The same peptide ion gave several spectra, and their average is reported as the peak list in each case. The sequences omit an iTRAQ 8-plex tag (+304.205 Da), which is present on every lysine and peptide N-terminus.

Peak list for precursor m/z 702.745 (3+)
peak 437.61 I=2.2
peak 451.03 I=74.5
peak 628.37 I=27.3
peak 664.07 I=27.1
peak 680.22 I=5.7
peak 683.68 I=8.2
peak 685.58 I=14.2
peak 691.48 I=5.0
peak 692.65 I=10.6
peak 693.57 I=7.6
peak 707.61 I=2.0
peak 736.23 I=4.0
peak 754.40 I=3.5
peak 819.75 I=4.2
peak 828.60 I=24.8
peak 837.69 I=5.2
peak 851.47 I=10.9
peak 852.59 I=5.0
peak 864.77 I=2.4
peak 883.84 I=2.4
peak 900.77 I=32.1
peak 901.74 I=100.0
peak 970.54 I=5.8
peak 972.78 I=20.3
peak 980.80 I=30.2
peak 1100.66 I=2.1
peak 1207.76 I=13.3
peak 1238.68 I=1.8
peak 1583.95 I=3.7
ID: KYPEEASELK, 0.99
Calculated mass: 2105.2136 Da; Cleavages seen: 7 of 9
Matched peaks: 451.03 is b2++, 628.37 is b5++, 664.07 is b6++, 685.58 is y9++, 707.61 is b7++, 819.75 is b9-H2O++, 828.60 is b9++, 851.47 is y5, 852.59 is y5 M+1, 883.84 is b2-NH3, 900.77 is b2, 980.80 is y6, 1238.68 is b5-NH3

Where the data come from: The sample derives from Arabidopsis thaliana. Fragmentation by CID. Expect fragment mass errors of up to 0.5 m/z.